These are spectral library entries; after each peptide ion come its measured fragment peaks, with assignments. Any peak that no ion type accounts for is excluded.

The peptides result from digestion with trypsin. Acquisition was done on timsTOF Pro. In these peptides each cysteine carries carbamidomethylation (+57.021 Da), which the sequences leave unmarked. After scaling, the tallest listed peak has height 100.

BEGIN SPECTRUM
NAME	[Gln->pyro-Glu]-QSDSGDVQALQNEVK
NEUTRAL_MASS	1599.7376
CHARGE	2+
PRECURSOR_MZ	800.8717
246.182  10% "y2"
373.133  7% "a4"
375.115  11% "int. DSGD"
383.115  9% "b4-H2O"
401.127  22% "b4"
440.143  36% "b5-H2O"
458.145  7% "b5"
489.266  40% "y4"
555.171  34% "b6-H2O"
573.181  100% "b6"
600.290  34% "y5-NH3"
617.330  17% "y5"
644.250  19% "a7"
644.326  7% "y12++"
672.252  38% "b7"
713.392  7% "y6-NH3"
730.404  43% "y6"
784.417  11% "y7-NH3"
853.332  14% "b9-H2O"
871.343  12% "b9"
929.502  45% "y8"
END SPECTRUM
Confidence: 99%